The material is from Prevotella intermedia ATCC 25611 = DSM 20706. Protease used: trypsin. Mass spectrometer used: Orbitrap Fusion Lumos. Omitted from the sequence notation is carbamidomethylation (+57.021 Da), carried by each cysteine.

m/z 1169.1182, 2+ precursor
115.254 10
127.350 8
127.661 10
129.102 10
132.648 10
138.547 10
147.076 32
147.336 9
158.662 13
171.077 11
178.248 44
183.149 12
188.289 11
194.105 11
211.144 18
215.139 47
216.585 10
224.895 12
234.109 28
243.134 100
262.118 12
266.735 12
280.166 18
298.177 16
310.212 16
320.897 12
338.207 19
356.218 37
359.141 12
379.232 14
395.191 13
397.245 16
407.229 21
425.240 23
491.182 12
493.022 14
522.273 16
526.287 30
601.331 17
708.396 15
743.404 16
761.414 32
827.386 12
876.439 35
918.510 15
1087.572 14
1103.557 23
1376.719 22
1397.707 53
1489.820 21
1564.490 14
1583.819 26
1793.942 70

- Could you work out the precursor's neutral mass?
  It is 2336.222 Da, since (m/z − 1.00728) × 2 gives that value.

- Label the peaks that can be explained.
  147.076 (y1), 234.109 (y2), 761.414 (y7), 876.439 (y8), 1397.707 (y12), 1583.819 (y14), 1793.942 (y16), 243.134 (b2), 356.218 (b3), 743.404 (y7-H2O), 338.207 (b3-H2O), 425.240 (b4-H2O), 526.287 (b5-H2O), 1087.572 (b20-NH3++), 215.139 (a2), 183.149 (internal PI-CO), 211.144 (internal PI), 262.118 (internal FN), 280.166 (internal PIS-H2O), 298.177 (internal PIS), 397.245 (internal PISV), 522.273 (internal FFNI)

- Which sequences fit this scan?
  1) ELISTPISVFFNIDKTNIASQ [99%]

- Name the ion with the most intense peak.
  The peak at m/z 243.134 comes from b2, that is, the first 2 residues (EL), charge 1+.

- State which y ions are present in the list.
  y1, y2, y7, y8, y12, y14 and y16.

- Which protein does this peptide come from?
  Major outer membrane protein OmpA (PI172_0587, A0AAD1F6L6), residues 286 to 306 (other genes whose proteins hold it: 12).

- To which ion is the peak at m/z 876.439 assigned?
  m/z: 876.439 | Ion: y8 | Description: the last 8 residues (DKTNIASQ), charge 1+